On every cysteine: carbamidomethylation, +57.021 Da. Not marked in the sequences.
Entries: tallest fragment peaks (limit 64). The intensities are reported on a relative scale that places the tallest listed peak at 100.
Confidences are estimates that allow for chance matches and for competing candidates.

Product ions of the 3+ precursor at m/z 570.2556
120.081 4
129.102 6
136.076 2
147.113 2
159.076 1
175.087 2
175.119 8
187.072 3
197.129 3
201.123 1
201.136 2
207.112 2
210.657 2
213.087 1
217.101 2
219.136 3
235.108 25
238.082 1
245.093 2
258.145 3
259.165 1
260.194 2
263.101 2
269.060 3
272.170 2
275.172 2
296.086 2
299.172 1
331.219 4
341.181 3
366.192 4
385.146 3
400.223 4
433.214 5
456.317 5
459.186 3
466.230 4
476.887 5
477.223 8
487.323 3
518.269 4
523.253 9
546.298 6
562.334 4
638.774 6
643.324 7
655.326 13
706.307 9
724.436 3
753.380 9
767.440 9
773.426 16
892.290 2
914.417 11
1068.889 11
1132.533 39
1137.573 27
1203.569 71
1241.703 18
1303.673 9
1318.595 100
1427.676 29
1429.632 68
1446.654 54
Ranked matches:
* DFQDASNAEAEAERR [high]
Mods: none
Calculated monoisotopic mass: 1707.7449 Da
Explained intensity: 59%
Protein match: Arf-GAP domain-containing protein (CHLRE_17g715350v5, A0A2K3CPX5)
Organism: Chlamydomonas reinhardtii
Order taken from the database: D1-F2, A8-E9, A10-E13
Ions assigned:
175.119 y1
331.219 y2
366.192 y6^2+
466.230 y8^2+
523.253 y9^2+
1132.533 y10
1203.569 y11
1318.595 y12
1446.654 y13
263.101 b2
1429.632 y13-NH3
245.093 b2-H2O
235.108 a2
159.076 internal AS
187.072 internal DA
120.081 imm. F

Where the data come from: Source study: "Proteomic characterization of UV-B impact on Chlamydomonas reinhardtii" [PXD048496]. The sample is from Chlamydomonas reinhardtii. The sample: material: cells, membrane-enriched pellet; treatment: control (UV-B blocked); time: 16 h; medium: High Salt Medium. The digesting enzyme was trypsin. Instrument for these spectra: Q Exactive HF.